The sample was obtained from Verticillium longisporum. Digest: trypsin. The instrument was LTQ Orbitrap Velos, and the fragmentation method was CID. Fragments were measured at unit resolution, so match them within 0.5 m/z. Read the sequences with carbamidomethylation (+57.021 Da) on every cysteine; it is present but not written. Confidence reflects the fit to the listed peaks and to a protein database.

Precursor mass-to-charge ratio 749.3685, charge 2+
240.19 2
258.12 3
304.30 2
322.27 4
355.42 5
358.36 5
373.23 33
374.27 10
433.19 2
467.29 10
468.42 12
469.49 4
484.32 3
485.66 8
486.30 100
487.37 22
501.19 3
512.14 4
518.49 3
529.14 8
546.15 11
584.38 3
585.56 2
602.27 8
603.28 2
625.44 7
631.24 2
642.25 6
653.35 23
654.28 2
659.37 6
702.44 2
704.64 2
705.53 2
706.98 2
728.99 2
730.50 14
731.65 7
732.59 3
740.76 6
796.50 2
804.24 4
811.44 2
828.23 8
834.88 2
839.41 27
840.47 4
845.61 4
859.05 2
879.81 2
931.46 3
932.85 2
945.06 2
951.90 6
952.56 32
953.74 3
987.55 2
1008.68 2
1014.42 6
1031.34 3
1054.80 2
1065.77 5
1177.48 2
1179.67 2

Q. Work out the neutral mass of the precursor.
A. The m/z less the proton mass (1.00728), all multiplied by 2, is 1496.722 Da.

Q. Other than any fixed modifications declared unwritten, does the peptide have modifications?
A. No modifications to list.

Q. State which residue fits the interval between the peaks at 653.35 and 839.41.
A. The difference is 186.06, which corresponds to tryptophan (W), residue mass 186.08.

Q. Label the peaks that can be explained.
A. 433.19 b4, 467.29 y3, 529.14 b5-NH3, 546.15 b5, 653.35 y4, 654.28 y4 13C, 659.37 b6, 839.41 y5, 840.47 y5 13C, 845.61 b7, 952.56 y6, 953.74 y6 13C, 1179.67 y8

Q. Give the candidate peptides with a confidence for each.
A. FGNNILWWYER
Match confidence: confident

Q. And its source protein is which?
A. Uncharacterized protein (BN1708_007855, A0A0G4MWD3), residues 892 to 902; it is shared, with other genes numbering 5.

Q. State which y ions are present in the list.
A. y3, y4, y5, y6 and y8.